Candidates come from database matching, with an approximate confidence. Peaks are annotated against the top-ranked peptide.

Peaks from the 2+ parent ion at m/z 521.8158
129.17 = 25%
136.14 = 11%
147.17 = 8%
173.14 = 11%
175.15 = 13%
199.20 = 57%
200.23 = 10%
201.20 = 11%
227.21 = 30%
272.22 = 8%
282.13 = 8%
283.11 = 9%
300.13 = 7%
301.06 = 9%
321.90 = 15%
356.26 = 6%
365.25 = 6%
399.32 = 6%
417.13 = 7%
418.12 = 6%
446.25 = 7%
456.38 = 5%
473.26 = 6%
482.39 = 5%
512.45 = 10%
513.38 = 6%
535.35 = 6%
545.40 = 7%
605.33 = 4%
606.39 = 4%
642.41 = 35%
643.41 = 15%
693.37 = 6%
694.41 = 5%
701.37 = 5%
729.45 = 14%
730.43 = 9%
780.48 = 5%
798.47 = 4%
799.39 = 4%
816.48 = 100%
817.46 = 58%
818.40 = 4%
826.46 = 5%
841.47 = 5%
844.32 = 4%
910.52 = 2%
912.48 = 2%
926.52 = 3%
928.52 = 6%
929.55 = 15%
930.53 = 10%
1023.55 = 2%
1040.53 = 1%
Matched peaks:
* 175.15 = y1
* 199.20 = a2
* 227.21 = b2
* 321.90 = y6++
* 356.26 = y7-H2O++
* 365.25 = y7++
* 446.25 = y4
* 545.40 = y5
* 642.41 = y6
* 643.41 = y6 isotope
* 729.45 = y7
* 780.48 = b8-NH3
* 798.47 = y8-H2O
* 799.39 = y8-NH3
* 816.48 = y8
* 817.46 = y8 isotope
* 912.48 = y9-NH3
* 929.55 = y9
* 930.53 = y9 isotope
Top candidate: ILSSPVSLAR (very high)
Formula: C46H83N13O14
Theoretical neutral mass: 1041.6182 Da
Error: -1.1 ppm
Backbone bonds with an ion: 7 of 9
From protein: Hormonally up-regulated neu tumor-associated kinase (Hunk, O88866)
Protein positions: 582-591
Protein's organism: Mus musculus
Residues whose order the peaks leave open: S7-A9

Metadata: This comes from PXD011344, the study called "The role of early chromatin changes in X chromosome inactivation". Biological source: Mus musculus. Recorded for this sample: strain: TX1072 female embryonic stem cell line or derived clone; material: embryonic stem cell nuclear extract; extract: anti-FLAG immunoprecipitation, on-bead digest. Proteins were cut into peptides with trypsin. Instrument = Orbitrap Fusion; fragmentation = HCD. Expect fragment mass errors of up to 0.5 m/z.